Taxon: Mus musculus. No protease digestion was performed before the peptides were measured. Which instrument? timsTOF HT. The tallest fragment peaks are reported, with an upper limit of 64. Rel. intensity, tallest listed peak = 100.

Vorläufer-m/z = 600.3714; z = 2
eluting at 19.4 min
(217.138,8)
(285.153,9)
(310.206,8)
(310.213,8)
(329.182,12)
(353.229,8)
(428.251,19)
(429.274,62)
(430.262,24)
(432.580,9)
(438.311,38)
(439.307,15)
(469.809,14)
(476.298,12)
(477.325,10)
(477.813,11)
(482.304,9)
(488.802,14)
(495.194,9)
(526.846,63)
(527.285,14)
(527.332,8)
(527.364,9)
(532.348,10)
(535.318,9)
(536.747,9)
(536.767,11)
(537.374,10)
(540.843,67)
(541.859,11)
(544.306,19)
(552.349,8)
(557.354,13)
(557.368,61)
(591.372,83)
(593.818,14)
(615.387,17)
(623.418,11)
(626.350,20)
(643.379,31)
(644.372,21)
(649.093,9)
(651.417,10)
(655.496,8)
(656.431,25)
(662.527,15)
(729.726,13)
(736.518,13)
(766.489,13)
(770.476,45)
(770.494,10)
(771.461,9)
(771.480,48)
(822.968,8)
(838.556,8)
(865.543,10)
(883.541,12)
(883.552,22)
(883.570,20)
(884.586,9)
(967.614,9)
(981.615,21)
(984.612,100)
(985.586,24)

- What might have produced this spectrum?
  #1 SKTLNVKPLVT (0.99)

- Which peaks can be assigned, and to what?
  y4 429.274 | y5 557.368 | y6 656.431 | y7 770.476 | y8 883.570 | y9 984.612 | b4 430.262 | b5 544.306 | b6 643.379 | b7 771.480 | b9 981.615 | b10(2+) 540.843 | y8-H2O 865.543 | b5-NH3 527.285 | b6-NH3 626.350 | b9-H2O(2+) 482.304 | a6 615.387 | parent-H2O(2+) 591.372 | PLV internal 310.213 | TLN internal 329.182 | TLNV internal 428.251 | VKPL internal 438.311

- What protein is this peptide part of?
  Sorbitol dehydrogenase (Sord, Q64442), residues 313 to 323.